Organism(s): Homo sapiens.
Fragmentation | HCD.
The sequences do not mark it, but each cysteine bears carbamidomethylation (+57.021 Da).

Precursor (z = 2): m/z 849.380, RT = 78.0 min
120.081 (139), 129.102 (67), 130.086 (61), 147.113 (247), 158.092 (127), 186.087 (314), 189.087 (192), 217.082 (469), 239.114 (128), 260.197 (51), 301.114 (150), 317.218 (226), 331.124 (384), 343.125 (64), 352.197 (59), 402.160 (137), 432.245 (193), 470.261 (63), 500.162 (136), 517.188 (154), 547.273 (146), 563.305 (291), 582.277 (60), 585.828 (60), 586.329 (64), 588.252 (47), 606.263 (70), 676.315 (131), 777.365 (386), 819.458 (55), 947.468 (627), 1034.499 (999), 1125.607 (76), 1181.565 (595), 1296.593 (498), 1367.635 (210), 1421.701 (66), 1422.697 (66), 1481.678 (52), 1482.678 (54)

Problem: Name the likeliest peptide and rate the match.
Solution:
#1 SENADFSGLTEDN(deam)GLK (prob. 99%)

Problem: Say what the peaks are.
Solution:
120.081 → F immonium
129.102 → y_1-H2O
130.086 → y_1-NH3
147.113 → y_1
158.092 → int. NA-CO
186.087 → int. NA
189.087 → a_2
217.082 → b_2
260.197 → y_2
301.114 → int. NAD
317.218 → y_3
331.124 → b_3
402.160 → b_4
432.245 → y_4
500.162 → b_5-NH3
517.188 → b_5
547.273 → y_5
582.277 → y_11-H2O^2
676.315 → y_6
777.365 → y_7
947.468 → y_9
1034.499 → y_10
1181.565 → y_11
1296.593 → y_12
1367.635 → y_13
1481.678 → y_14
1482.678 → y_14 isotope

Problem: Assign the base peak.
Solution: m/z 1034.499 is y_10: the last 10 residues (SGLTEDNGLK), charge 1+.

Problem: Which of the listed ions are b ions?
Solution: b2, b3, b4 and b5.

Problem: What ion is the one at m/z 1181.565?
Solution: Peak m/z 1181.565 -> y_11: the last 11 residues (FSGLTEDNGLK), charge 1+.

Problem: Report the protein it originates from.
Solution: Thyroxine-binding globulin (SERPINA7, P05543), residues 330 to 345.